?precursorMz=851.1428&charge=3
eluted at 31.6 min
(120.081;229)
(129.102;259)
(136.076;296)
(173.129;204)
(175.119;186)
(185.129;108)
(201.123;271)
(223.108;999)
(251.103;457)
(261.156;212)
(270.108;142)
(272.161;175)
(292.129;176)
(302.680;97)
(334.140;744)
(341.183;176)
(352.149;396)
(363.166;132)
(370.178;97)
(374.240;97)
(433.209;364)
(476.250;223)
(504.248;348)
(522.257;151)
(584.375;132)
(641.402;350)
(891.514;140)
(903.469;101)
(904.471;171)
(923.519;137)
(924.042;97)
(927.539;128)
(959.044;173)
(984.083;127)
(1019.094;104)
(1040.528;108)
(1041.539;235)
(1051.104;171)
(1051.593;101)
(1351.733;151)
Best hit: SYTVAIAGYALAQM(ox)GRLKGPLLNK
Confidence: 90%
Chemical formula: C115H191N31O32S | Calculated monoisotopic mass: 2550.3992 Da | Precursor error: +2.9 ppm | Intensity explained: 71% | Cleavages seen: 10 of 23 | Protein match: Complement C3 (C3, P01024) | Protein positions: 1186-1209 | Taxon: Homo sapiens
Matched peaks: y2 261.156 | y3 374.240 | y5 584.375 | y6 641.402 | y17(2+) 923.519 | y18(2+) 959.044 | y20(2+) 1051.104 | b2 251.103 | b3 352.149 | b5 522.257 | y1-18 129.102 | b3-18 334.140 | b4-18 433.209 | b5-18 504.248 | a2 223.108 | internal TV-28 173.129 | internal AI 185.129 | internal TV 201.123 | internal TVA 272.161 | internal AGY 292.129 | internal AGYA 363.166 | imm Y 136.076

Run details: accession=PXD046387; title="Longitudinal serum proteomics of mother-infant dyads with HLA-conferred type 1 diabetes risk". The specimen is from Homo sapiens. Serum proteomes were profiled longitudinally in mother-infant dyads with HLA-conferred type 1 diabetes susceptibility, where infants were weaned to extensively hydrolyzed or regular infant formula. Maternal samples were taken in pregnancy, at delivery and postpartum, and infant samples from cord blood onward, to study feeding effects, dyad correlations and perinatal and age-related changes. Sample details: material: serum; clinical group: HLA-conferred type 1 diabetes risk; time: time of delivery. Digestion of the proteins employed trypsin. Acquisition: HCD on Q Exactive HF.